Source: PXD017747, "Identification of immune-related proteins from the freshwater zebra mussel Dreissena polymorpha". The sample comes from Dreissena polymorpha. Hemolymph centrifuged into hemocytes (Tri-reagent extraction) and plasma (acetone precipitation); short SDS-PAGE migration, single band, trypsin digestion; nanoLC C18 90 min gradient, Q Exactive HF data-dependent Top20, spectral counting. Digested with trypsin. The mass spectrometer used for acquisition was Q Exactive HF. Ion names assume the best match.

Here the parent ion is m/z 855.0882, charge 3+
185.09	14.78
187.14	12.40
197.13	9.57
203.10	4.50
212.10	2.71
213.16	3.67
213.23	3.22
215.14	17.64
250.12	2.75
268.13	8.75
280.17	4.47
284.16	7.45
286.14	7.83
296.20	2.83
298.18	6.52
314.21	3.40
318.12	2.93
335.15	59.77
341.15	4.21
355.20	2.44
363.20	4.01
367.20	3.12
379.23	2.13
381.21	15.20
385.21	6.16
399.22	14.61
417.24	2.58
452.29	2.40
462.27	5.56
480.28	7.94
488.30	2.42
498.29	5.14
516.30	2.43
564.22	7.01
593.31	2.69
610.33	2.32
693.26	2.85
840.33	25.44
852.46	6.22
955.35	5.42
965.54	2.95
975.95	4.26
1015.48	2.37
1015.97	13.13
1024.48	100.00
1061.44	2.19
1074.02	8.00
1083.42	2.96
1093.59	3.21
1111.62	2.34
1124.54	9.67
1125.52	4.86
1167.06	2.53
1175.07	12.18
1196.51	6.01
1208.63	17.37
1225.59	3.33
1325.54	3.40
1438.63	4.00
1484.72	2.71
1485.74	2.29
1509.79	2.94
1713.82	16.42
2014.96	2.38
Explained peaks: [(335.15, "y2 +C(+57.02)R"), (564.22, "y4 +ND"), (693.26, "y5 +E"), (840.33, "y6 +F"), (955.35, "y7 +D"), (1083.42, "y8 +Q"), (1196.51, "y9 +L"), (1325.54, "y10 +E"), (1438.63, "y11 +I"), (975.95, "y15++"), (1024.48, "y16++ +P"), (1074.02, "y17++ +V"), (1124.54, "y18++ +T"), (1175.07, "y19++ +T"), (1225.59, "y20++ +T"), (215.14, "b2 +LT"), (417.24, "b4 +TT"), (516.30, "b5 +V"), (318.12, "y2-NH3"), (1015.48, "y16-H2O++"), (1015.97, "y16-NH3++"), (197.13, "b2-H2O"), (298.18, "b3-H2O"), (399.22, "b4-H2O"), (498.29, "b5-H2O"), (187.14, "a2"), (185.09, "internal TT-H2O"), (203.10, "internal TT"), (212.10, "internal PN"), (341.15, "internal PNE"), (610.33, "internal PNELR")]
Plausible peptides: {"LTTTVPNELRIELQDFENDC(+57.02)R": "99%"}
Modifications: carbamidomethylation on C20
Calculated monoisotopic mass: 2562.2384 Da
Explained intensity: 69%
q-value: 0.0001
Measured neutral mass: 2562.243 Da
Residues whose order the peaks leave open: N7-R10, N18-D19, C20-R21